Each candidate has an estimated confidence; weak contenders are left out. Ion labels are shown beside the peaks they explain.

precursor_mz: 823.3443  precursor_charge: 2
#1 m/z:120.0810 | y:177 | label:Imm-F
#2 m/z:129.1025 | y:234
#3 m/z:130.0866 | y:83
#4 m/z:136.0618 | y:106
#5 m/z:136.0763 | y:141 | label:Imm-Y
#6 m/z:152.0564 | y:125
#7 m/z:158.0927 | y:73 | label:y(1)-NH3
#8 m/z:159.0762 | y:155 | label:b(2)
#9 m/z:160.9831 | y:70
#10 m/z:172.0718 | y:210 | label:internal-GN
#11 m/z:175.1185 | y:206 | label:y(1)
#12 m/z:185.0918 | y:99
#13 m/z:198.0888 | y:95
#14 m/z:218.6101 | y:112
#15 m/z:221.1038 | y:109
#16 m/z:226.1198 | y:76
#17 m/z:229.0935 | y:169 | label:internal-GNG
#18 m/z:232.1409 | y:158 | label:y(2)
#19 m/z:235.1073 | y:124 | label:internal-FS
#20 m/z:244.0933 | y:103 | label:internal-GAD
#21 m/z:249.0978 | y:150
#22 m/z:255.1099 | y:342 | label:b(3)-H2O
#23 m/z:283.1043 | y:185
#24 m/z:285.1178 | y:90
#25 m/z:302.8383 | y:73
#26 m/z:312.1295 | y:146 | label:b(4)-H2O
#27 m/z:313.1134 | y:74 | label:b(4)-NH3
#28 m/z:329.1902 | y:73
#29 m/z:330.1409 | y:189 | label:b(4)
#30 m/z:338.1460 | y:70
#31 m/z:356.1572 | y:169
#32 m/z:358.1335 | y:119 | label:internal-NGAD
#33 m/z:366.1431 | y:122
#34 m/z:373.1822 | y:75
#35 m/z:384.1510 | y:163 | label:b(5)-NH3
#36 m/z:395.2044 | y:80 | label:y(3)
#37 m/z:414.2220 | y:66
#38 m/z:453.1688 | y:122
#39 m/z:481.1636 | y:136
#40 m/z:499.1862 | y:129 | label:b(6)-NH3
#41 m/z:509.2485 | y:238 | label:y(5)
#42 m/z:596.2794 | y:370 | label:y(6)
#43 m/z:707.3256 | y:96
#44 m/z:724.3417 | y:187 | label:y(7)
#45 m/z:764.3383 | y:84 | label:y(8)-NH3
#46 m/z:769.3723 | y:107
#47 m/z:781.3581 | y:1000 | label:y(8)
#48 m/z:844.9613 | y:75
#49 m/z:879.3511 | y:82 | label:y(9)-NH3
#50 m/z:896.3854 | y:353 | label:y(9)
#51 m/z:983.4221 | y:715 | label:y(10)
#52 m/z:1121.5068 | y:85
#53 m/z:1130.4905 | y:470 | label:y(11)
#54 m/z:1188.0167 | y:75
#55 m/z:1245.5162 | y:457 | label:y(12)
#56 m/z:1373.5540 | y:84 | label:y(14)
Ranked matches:
1. TGNGADFSDGQSGGYGR 99%
Modified residues: none | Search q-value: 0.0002 | Observed mass: 1644.674 Da | Stretches of unproven order: T1-G2

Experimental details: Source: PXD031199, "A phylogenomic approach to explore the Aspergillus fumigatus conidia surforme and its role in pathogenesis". Protease for the digest: trypsin. Run on Q Exactive HF.